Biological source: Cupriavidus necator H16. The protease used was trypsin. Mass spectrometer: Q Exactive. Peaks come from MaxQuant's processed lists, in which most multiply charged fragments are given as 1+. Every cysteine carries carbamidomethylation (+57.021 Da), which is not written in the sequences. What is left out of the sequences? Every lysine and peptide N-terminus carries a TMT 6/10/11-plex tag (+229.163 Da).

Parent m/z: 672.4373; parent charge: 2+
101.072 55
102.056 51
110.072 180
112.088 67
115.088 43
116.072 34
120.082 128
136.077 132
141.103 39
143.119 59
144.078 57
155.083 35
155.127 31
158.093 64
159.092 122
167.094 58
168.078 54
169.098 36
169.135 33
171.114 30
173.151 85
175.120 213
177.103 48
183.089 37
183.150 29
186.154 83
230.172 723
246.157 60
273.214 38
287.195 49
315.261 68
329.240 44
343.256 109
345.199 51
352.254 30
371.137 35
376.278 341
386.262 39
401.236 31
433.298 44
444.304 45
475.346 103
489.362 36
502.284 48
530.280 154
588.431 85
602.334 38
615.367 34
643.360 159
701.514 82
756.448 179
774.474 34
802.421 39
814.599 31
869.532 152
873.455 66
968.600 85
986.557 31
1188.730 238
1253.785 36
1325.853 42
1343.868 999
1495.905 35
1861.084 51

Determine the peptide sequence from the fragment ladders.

The neutral mass is 1342.860 Da for the 2+ precursor at m/z 672.4373.

y ions, from the C-terminus, starting at water plus a proton (19.018):
y1 376.278: +357.260 = K(+229.16)
y2 475.346: +99.068 = V
y3 588.431: +113.085 = L/I
y4 701.514: +113.083 = L/I
y5 814.599: +113.085 = L/I
From the last y ion up to MH+: 529.27 = a gap consistent with H + Y, or N + W, after taking off the terminal +229.16

b series, reading in from the N-terminus, initial value a proton (1.007):
b1 287.195: +286.188 = G with the terminal +229.16
b2 401.236: +114.041 = N
b3 530.280: +129.044 = E
b4 643.360: +113.080 = L/I
b5 756.448: +113.088 = L/I
b6 869.532: +113.084 = L/I
b7 968.600: +99.068 = V
Delta (MH+ - H2O - last b): 357.26 = K(+229.16)

Spectrum assigned to GNEILLVK (calc. 1342.859 Da). Telling L from I takes more than these masses.

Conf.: 0.99
Labelled peaks: imm(E) (102.056) | whole tag (230.172) | b(1) (287.195) | y(1) (376.278) | b(2) (401.236) | y(2) (475.346) | a(3) (502.284) | b(3) (530.280) | y(3) (588.431) | a(4) (615.367) | b(4) (643.360) | y(4) (701.514) | b(5) (756.448) | y(5) (814.599) | b(6) (869.532) | b(7) (968.600) | prec (1343.868)